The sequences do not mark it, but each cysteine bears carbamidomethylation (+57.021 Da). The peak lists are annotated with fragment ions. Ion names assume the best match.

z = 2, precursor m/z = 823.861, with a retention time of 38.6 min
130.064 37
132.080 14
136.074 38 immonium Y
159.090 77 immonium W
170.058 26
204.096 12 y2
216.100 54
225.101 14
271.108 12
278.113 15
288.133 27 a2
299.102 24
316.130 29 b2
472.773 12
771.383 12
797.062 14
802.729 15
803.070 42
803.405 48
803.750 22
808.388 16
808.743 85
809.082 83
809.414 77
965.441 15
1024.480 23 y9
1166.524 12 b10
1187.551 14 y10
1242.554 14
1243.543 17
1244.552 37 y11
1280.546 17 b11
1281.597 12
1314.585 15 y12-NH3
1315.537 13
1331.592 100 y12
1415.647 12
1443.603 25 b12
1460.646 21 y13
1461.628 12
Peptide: WESGYNTRATNYNA - very strong, 99%
Calculated monoisotopic mass: 1645.7121 Da
Share of listed intensity explained: 38%
Cleavages seen: 8 of 13
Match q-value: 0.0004
Organism: Homo sapiens
Stretches of unproven order: N6-T10, N13-A14

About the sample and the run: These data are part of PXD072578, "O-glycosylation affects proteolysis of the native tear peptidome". The sample analysed here came from Homo sapiens. Recorded for this sample: material: tear fluid; extract: endogenous peptides (10 kDa filtrate). Prep note: protease digestion skipped. Measured on Orbitrap Eclipse (HCD).